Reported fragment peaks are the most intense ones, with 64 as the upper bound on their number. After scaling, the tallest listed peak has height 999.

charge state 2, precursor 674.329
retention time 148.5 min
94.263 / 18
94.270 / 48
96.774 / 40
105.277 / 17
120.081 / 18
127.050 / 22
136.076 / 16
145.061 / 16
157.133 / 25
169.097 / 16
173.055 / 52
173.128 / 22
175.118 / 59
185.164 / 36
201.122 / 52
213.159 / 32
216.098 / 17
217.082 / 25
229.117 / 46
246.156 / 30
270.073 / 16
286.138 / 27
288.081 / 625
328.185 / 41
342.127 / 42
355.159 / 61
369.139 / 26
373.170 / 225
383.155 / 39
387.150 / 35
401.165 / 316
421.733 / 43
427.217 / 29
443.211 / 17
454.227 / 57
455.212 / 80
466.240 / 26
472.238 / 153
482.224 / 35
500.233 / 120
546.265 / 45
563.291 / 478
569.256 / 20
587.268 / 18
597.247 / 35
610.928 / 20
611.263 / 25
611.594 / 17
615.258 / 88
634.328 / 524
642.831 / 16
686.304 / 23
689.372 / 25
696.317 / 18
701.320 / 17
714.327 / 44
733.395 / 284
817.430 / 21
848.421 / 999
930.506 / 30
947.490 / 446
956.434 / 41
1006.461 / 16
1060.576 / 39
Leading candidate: DGDVVEVAPGYAR (99%)
Molecular formula: C58H90N16O21 | Calculated monoisotopic mass: 1346.6466 Da | Intensity explained: 45% | Cleavages seen: 9 of 12 | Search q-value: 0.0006 | Measured neutral mass: 1346.643 Da
Peak identities: 136.08 (immonium Y), 145.06 (a2), 169.10 (int(AP)), 173.06 (b2), 175.12 (y1), 201.12 (int(VE-CO)), 229.12 (int(VE)), 246.16 (y2), 270.07 (b3-H2O), 288.08 (b3), 328.19 (int(VVE)), 369.14 (b4-H2O), 387.15 (b4), 443.21 (int(DVVE)), 466.24 (y4), 546.27 (y5-NH3), 563.29 (y5), 587.27 (a6), 597.25 (b6-H2O), 615.26 (b6), 634.33 (y6), 696.32 (b7-H2O), 714.33 (b7), 733.40 (y7), 1060.58 (y10)

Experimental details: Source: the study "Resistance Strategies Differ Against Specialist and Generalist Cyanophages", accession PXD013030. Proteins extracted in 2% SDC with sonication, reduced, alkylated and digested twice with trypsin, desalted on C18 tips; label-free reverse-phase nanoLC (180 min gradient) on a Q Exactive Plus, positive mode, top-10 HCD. The sample: organism: Synechococcus; treatment: cyanophage infection. Protease used: trypsin. Acquired with HCD fragmentation.